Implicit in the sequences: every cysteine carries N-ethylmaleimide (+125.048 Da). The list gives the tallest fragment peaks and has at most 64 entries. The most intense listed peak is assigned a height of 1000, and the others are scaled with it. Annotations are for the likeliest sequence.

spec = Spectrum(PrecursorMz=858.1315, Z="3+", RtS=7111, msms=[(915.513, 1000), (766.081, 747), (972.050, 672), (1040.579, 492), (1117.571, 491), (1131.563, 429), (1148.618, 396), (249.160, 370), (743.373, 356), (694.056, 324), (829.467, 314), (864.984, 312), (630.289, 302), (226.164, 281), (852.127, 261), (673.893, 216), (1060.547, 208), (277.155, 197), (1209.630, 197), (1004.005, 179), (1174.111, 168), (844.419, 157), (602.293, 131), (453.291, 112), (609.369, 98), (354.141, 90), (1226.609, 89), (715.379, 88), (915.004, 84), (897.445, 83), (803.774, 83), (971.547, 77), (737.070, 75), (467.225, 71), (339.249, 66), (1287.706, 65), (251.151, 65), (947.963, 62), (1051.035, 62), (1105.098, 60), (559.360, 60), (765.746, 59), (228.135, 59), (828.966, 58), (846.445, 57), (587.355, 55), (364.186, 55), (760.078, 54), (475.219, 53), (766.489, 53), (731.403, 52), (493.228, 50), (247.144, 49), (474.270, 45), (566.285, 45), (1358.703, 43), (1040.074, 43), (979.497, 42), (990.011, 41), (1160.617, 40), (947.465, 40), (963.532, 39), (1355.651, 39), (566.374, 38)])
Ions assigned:
  226.16 y_2
  228.14 int. IN
  249.16 a_2
  251.15 int. HL
  277.16 b_2
  339.25 y_3
  354.14 int. SEH
  364.19 b_3
  453.29 y_4
  467.23 int. ISEH
  475.22 b_4-H2O
  493.23 b_4
  566.37 y_5
  602.29 a_5
  609.37 y_11²⁺
  630.29 b_5
  673.89 y_12²⁺
  715.38 a_6
  731.40 y_13²⁺
  737.07 y_20³⁺
  743.37 b_6
  766.08 y_21³⁺
  766.49 y_7
  803.77 y_22³⁺
  829.47 y_15²⁺
  844.42 b_7
  852.13 precursor-H2O³⁺
  864.98 y_16²⁺
  897.45 b_8-H2O
  915.51 y_17²⁺
  947.47 b_17²⁺
  947.96 b_17²⁺ 13C
  963.53 y_18-NH3²⁺
  972.05 y_18²⁺
  1004.01 b_18²⁺
  1040.58 y_19²⁺
  1060.55 b_19²⁺
  1105.10 y_20²⁺
  1117.57 b_20²⁺
  1148.62 y_21²⁺
  1174.11 b_21²⁺
  1209.63 b_22²⁺
  1226.61 b_11
  1355.65 b_12
Leading candidate: YISEHLTAPVDELGR(+10.01)DSLINIAK(+8.01), 99%
Elemental formula: C101[13C]12H184N24[15N]6O37; Error: +2.5 ppm; Intensity explained: 84%; Backbone bonds with an ion: 18 of 22; Species: Drosophila melanogaster; Neutral mass: 2571.373 Da; Order taken from the database: P9-V10, L13-D16

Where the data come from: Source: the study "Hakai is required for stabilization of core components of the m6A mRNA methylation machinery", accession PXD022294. Taxonomy: Drosophila melanogaster. Recorded for this sample: strain: S2R+; material: cells; silac mix: Hakai knockdown (heavy) vs lacZ control knockdown (light), forward. The peptides result from digestion with trypsin. Which instrument and fragmentation? Q Exactive Plus and HCD.